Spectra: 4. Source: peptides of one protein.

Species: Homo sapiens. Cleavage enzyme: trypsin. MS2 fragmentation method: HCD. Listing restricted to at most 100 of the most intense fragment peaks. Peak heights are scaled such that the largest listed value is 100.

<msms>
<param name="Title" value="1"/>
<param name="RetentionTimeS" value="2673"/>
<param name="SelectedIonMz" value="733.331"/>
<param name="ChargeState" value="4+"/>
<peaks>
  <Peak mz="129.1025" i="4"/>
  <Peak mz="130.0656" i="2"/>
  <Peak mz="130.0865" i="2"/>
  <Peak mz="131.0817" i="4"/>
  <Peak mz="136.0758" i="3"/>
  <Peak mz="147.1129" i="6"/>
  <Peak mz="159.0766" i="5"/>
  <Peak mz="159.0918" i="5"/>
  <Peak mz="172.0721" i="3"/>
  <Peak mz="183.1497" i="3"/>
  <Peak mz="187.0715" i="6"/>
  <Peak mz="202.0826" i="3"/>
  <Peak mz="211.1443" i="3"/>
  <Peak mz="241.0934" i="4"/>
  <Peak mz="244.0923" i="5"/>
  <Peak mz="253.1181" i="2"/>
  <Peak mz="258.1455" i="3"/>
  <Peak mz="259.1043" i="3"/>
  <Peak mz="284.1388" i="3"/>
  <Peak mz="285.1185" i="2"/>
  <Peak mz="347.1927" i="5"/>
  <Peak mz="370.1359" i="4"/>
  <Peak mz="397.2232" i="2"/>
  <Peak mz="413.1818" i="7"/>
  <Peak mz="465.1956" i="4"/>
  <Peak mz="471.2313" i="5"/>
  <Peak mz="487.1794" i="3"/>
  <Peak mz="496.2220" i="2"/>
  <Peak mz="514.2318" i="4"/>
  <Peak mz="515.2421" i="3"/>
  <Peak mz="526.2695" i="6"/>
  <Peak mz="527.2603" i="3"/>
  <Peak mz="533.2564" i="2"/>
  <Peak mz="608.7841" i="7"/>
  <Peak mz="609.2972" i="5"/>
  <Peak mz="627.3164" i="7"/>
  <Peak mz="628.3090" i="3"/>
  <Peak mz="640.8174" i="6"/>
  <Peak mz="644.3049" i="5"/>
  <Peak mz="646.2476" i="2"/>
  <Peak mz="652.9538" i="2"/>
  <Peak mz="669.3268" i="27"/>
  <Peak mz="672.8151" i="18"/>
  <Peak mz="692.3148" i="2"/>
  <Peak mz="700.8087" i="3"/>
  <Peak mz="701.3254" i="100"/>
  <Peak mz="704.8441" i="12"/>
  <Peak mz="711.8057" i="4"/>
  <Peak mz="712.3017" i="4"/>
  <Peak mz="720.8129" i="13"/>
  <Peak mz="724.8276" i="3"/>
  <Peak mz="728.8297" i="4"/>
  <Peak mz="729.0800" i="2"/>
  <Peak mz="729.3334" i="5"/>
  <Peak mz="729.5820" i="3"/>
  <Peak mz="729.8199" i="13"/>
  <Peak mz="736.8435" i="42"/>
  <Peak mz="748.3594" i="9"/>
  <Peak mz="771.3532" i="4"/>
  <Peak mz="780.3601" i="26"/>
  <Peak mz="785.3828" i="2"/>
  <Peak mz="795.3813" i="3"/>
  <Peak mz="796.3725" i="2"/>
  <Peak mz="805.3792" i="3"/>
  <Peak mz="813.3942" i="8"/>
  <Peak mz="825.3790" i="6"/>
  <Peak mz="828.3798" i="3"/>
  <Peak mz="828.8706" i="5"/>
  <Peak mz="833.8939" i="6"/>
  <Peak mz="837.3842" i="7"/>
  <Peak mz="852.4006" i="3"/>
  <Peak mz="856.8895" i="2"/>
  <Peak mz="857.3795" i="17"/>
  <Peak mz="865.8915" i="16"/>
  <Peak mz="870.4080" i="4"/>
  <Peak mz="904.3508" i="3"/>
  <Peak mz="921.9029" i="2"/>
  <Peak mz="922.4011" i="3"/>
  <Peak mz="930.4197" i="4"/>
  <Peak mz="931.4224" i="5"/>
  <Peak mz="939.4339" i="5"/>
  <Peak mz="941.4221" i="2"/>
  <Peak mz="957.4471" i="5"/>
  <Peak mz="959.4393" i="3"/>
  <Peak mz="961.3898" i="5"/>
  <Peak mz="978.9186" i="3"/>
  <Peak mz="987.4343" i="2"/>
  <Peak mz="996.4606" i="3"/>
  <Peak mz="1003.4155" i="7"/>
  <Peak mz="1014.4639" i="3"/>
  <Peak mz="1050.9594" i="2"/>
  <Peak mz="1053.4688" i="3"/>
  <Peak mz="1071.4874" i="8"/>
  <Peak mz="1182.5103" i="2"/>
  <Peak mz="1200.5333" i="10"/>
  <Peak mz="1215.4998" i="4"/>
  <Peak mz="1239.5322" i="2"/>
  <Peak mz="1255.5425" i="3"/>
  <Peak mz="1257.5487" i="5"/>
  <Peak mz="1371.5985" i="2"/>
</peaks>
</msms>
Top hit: LPWETWGSGGEGNSAGGAERPGPM(ox)GEAEK (95%)
Peak labels: y(1)-H2O+ (129.1025), y(2)-NH3++ (130.0656), y(1)-NH3+ (130.0865), internal-SA-CO (131.0817), y(1)+ (147.1129), internal-SA (159.0766), W immonium (159.0918), internal-GN (172.0721), a(2)+ (183.1497), internal-GE (187.0715), internal-NS (202.0826), b(2)+ (211.1443), internal-GNS-H2O (241.0934), internal-GGE (244.0923), y(2)-H2O+ (258.1455), internal-GNS (259.1043), internal-PW (284.1388), y(3)+ (347.1927), b(3)+ (397.2232), internal-PWE (413.1818), internal-PWET (514.2318), y(5)-H2O+ (515.2421), b(4)+ (526.2695), y(5)+ (533.2564), y(11)++ (608.7841), b(5)-H2O+ (609.2972), b(5)+ (627.3164), y(13)-CH4SO++ (640.8174), y(12)++ (644.3049), y(14)-CH4SO++ (669.3268), y(13)++ (672.8151), y(14)-H2O++ (692.3148), y(14)++ (701.3254), y(15)-CH4SO++ (704.8441), parent-H2O++++ (728.8297), parent-NH3++++ (729.0800), parent-NH3++++ isotope (729.3334), parent-NH3++++ 2nd isotope (729.5820), y(15)++ (736.8435), y(16)-CH4SO++ (748.3594), y(16)-H2O++ (771.3532), y(16)++ (780.3601), b(6)-H2O+ (795.3813), y(17)-CH4SO++ (805.3792), b(6)+ (813.3942), y(17)-H2O++ (828.3798), y(17)-NH3++ (828.8706), y(18)-CH4SO++ (833.8939), y(17)++ (837.3842), b(7)-H2O+ (852.4006), y(18)-H2O++ (856.8895), y(18)-NH3++ (857.3795), y(18)++ (865.8915), b(7)+ (870.4080), y(19)-NH3++ (921.9029), y(19)-NH3++ isotope (922.4011), y(19)++ (930.4197), y(9)+ (931.4224), b(8)-H2O+ (939.4339), b(8)+ (957.4471), y(21)-NH3++ (978.9186), y(21)++ (987.4343), b(9)-H2O+ (996.4606), b(9)+ (1014.4639), b(10)+ (1071.4874), b(11)+ (1200.5333), b(12)+ (1257.5487), b(13)+ (1371.5985)

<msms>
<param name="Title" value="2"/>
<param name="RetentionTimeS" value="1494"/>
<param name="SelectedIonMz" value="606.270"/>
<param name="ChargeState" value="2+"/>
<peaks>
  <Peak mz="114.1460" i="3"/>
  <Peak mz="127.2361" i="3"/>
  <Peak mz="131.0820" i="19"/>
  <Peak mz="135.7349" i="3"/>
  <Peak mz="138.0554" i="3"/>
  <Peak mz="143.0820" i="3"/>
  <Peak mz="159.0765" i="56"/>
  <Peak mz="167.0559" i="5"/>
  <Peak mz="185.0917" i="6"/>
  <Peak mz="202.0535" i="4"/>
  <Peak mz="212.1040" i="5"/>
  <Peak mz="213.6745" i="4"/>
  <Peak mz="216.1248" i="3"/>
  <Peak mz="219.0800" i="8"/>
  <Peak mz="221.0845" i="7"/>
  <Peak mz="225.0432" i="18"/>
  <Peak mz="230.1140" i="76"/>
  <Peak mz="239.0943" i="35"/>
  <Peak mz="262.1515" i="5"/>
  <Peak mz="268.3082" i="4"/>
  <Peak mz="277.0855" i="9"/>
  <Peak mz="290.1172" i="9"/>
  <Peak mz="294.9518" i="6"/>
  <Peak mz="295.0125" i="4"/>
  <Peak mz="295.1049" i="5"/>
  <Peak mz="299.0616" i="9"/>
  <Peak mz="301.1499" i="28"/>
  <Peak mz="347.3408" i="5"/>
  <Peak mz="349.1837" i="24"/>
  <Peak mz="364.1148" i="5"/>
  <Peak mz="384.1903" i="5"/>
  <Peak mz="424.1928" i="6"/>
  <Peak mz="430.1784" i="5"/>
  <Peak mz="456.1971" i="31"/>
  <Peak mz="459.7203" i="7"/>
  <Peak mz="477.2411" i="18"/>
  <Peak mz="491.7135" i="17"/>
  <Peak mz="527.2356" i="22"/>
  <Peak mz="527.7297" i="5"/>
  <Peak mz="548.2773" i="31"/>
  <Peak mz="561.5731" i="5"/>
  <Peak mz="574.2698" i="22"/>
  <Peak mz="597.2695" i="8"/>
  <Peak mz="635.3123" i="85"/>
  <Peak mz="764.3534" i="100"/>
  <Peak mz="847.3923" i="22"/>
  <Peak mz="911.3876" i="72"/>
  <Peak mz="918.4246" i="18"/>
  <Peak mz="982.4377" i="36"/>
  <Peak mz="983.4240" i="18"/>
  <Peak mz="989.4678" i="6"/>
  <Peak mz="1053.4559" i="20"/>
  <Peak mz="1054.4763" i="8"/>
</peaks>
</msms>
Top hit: SAAAM(ox)ESAQSSR (99%)
Peak labels: a(2)+ (131.0820), internal-AA (143.0820), b(2)+ (159.0765), b(3)-H2O+ (212.1040), internal-AM(ox) (219.0800), b(3)+ (230.1140), y(2)+ (262.1515), internal-M(ox)E (277.0855), internal-AAM(ox) (290.1172), b(4)+ (301.1499), y(3)+ (349.1837), internal-M(ox)ES (364.1148), b(5)-CH4SO+ (384.1903), b(5)-H2O+ (430.1784), y(8)++ (456.1971), y(9)-CH4SO++ (459.7203), y(4)+ (477.2411), y(9)++ (491.7135), y(10)++ (527.2356), y(5)+ (548.2773), parent-CH4SO++ (574.2698), parent-H2O++ (597.2695), y(6)+ (635.3123), y(7)+ (764.3534), y(8)-CH4SO+ (847.3923), y(8)+ (911.3876), y(9)-CH4SO+ (918.4246), y(9)+ (982.4377), y(10)-CH4SO+ (989.4678), y(10)+ (1053.4559)

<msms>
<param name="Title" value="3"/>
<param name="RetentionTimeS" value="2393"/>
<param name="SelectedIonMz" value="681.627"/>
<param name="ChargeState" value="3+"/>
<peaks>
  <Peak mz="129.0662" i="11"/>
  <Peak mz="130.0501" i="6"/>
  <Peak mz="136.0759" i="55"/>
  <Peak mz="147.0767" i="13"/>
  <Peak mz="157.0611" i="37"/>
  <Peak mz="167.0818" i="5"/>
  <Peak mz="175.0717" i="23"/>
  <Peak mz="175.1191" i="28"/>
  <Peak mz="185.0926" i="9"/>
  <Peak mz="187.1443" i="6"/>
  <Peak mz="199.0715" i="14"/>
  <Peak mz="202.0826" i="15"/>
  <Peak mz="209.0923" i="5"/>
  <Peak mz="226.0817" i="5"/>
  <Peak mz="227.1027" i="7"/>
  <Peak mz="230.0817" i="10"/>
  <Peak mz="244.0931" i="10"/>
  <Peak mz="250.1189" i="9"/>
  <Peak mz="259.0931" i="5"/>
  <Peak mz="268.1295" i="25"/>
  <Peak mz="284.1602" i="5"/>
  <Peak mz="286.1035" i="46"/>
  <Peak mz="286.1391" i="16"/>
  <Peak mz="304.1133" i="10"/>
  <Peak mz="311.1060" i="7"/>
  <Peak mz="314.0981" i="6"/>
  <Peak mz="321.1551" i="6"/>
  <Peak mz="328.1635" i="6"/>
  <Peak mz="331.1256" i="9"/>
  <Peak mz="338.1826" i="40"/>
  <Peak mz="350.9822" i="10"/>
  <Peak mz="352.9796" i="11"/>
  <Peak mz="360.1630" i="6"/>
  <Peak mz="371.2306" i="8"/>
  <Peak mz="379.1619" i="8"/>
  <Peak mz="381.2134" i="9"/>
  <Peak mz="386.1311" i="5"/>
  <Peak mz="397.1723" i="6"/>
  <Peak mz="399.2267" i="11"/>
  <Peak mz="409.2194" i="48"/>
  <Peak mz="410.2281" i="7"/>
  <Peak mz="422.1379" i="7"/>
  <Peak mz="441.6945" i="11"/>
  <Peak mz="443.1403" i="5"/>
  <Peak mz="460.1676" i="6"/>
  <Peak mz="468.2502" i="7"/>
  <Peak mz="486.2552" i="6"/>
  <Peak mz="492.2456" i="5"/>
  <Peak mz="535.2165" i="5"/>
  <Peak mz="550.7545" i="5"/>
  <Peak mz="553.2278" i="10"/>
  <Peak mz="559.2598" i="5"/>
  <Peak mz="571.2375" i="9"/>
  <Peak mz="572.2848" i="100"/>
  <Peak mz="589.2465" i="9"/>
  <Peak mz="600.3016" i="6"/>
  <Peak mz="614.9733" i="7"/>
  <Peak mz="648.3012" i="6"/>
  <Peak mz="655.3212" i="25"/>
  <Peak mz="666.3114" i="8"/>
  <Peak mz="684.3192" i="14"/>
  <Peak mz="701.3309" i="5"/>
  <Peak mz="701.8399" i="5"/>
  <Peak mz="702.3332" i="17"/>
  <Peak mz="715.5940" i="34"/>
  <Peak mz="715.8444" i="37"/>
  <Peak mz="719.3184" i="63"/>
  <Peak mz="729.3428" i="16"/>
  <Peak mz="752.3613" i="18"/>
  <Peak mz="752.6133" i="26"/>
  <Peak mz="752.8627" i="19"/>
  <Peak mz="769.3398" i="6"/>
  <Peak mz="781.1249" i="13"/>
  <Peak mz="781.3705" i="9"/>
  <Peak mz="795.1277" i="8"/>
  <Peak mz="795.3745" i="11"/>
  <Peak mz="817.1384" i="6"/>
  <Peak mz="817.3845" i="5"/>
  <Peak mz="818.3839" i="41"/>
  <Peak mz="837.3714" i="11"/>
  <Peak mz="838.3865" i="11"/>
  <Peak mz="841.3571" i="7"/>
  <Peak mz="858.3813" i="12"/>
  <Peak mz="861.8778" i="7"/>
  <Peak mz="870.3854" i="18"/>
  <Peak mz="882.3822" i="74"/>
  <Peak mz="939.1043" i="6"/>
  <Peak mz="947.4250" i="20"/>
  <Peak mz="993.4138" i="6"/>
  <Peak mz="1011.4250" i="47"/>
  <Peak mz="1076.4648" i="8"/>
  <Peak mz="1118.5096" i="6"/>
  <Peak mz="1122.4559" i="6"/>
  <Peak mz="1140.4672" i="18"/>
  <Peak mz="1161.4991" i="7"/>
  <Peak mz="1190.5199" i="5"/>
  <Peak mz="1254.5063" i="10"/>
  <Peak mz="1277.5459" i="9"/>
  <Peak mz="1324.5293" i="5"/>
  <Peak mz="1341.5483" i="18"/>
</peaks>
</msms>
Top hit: SSEPSTLSNEEYM(ox)YAYR (99%)
Peak labels: Y immonium (136.0759), a(2)+ (147.0767), b(2)-H2O+ (157.0611), internal-PS-H2O (167.0818), b(2)+ (175.0717), y(1)+ (175.1191), internal-PS (185.0926), internal-SN (202.0826), internal-EP-H2O (209.0923), internal-NE-H2O (226.0817), internal-EP (227.1027), internal-NE (244.0931), internal-EE (259.0931), internal-PST-H2O (268.1295), b(3)-H2O+ (286.1035), internal-PST (286.1391), b(3)+ (304.1133), internal-YM(ox) (311.1060), y(2)-NH3+ (321.1551), y(5)-CH4SO++ (328.1635), internal-SNE (331.1256), y(2)+ (338.1826), y(5)++ (360.1630), internal-PSTL (399.2267), y(3)+ (409.2194), y(6)++ (441.6945), internal-SNEE (460.1676), internal-PSTLS (486.2552), b(6)-H2O+ (571.2375), y(4)+ (572.2848), b(6)+ (589.2465), internal-PSTLSN (600.3016), y(5)-CH4SO+ (655.3212), b(7)-H2O+ (684.3192), b(7)+ (702.3332), y(5)+ (719.3184), y(12)-H2O++ (769.3398), y(6)-CH4SO+ (818.3839), y(14)-CH4SO++ (838.3865), y(14)-NH3++ (861.8778), y(14)++ (870.3854), y(6)+ (882.3822), y(7)-CH4SO+ (947.4250), y(7)-H2O+ (993.4138), y(7)+ (1011.4250), y(8)-CH4SO+ (1076.4648), y(8)-H2O+ (1122.4559), y(8)+ (1140.4672), b(11)+ (1161.4991), y(9)-CH4SO+ (1190.5199), y(9)+ (1254.5063), y(10)-CH4SO+ (1277.5459), y(10)+ (1341.5483)

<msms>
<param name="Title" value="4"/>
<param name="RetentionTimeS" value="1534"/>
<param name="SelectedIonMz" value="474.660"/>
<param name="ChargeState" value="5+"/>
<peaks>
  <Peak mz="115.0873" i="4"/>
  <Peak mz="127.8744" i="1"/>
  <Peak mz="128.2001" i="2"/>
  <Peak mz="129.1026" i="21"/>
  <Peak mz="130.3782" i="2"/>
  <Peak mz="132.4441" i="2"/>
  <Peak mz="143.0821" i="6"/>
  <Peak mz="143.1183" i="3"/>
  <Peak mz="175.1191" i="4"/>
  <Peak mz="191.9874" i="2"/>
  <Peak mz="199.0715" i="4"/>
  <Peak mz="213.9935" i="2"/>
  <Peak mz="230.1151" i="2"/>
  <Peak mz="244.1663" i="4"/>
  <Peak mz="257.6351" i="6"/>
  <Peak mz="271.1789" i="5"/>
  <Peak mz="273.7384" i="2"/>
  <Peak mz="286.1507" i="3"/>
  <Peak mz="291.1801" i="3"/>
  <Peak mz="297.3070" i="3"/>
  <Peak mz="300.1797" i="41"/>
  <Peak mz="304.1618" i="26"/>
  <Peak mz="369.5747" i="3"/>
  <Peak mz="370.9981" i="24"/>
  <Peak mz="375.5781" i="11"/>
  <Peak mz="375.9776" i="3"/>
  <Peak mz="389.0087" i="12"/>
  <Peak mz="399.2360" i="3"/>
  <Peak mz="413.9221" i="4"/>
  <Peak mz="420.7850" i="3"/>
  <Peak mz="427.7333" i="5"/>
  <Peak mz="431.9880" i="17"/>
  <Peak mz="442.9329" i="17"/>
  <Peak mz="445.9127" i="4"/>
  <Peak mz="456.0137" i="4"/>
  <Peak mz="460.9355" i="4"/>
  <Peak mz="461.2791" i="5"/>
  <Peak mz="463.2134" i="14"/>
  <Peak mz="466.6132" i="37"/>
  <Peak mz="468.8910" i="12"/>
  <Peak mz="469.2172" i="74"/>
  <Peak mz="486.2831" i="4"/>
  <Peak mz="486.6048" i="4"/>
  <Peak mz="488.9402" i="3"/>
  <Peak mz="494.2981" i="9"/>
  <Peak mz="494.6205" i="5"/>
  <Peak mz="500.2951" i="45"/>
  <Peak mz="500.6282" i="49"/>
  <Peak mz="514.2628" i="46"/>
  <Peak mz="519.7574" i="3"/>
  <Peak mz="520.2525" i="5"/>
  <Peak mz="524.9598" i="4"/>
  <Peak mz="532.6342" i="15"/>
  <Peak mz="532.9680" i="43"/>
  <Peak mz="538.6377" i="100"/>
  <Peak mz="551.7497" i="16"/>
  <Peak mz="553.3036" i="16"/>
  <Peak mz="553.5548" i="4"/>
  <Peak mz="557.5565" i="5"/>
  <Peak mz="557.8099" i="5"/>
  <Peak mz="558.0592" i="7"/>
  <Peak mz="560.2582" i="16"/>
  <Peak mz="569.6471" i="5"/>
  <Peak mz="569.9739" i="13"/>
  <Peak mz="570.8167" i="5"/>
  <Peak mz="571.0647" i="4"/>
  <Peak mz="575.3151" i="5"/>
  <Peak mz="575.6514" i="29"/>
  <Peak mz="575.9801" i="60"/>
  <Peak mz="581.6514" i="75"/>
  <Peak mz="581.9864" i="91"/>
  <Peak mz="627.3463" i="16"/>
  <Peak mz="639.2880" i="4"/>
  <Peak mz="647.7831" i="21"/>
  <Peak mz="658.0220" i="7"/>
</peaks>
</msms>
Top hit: AAKQDIEDTASDAKRKRGRPR (99%)
Peak labels: a(2)+ (115.0873), b(2)+ (143.0821), y(1)+ (175.1191), b(5)++ (257.6351), b(3)+ (271.1789), y(9)+++ (375.5781), b(4)+ (399.2360), y(10)+++ (413.9221), y(11)+++ (442.9329), y(12)+++ (466.6132), y(13)+++ (500.2951), y(13)+++ isotope (500.6282), b(5)+ (514.2628), y(14)+++ (538.6377), y(15)+++ (581.6514), y(15)+++ isotope (581.9864), b(6)+ (627.3463)

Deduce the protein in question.
DNA-binding protein RFX5 (RFX5, P48382).

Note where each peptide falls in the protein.
SSEPSTLSNEEYMYAYR (78-94), AAKQDIEDTASDAKRKRGRPR (450-470), SAAAMESAQSSR (486-497), LPWETWGSGGEGNSAGGAERPGPMGEAEK (498-526).

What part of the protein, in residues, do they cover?
13% (79 of 616 residues).